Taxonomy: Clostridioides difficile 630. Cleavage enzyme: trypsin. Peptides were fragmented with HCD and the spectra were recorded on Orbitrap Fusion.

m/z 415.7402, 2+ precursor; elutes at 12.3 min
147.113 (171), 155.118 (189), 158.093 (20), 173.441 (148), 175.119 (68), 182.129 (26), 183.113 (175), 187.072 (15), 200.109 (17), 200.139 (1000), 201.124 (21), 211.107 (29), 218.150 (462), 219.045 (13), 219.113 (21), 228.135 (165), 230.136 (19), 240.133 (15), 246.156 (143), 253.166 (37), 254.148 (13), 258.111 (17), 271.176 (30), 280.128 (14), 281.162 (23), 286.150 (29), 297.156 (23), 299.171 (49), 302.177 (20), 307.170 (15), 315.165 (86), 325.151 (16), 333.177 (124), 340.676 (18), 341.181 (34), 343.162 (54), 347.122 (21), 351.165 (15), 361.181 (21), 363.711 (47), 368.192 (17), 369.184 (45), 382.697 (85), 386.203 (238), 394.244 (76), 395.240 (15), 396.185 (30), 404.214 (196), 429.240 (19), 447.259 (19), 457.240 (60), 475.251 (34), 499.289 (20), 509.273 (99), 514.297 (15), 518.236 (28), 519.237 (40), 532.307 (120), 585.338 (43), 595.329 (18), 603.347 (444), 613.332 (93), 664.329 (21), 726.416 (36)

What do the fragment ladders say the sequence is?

For precursor m/z 415.7402 and charge 2+: neutral mass 829.466 Da.

The y series goes from the C-terminus, and its starting value is water plus a proton (19.018):
y1 147.113: +128.095 = K
y2 218.150: +71.037 = A
y3 333.177: +115.027 = D
y4 404.214: +71.037 = A
y5 532.307: +128.093 = K
y6 603.347: +71.040 = A
Between the last y ion and the whole peptide (MH+): 227.13 = a gap (could be A + R, or L/I + N, or Q + V, in either order)

Series: b; read from: N-terminus; start: a proton (1.007):
b2 228.135: +227.128 = a gap (could be A + R, or L/I + N, or Q + V, in either order)
b3 299.171: +71.036 = A
b(n) 613.332: +314.161 = a gap (could be K + W, in either order)
What remains between the final b ion and the whole peptide (MH+, less water)? 199.13 = a gap (could be A + K, in either order)

Result: [227.128 Da]AKADAK, incomplete where a mass is shown.

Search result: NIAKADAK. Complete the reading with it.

227.128: NI, 227.127 by calculation
Total: 829.466 Da calculated, 829.466 Da from the precursor.

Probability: 99%
Ion assignments:
y1+: 147.113
y2+: 218.150
y3+: 333.177
y4+: 404.214
y5+: 532.307
y6+: 603.347
y6++: 302.177
b2+: 228.135
b3+: 299.171
b6+: 613.332
b6++: 307.170
y2-NH3+: 201.124
y3-H2O+: 315.165
y4-H2O+: 386.203
y5-H2O+: 514.297
y6-H2O+: 585.338
b2-NH3+: 211.107
b3-H2O+: 281.162
a2+: 200.139
a3+: 271.176
internal AD: 187.072
internal ADA: 258.111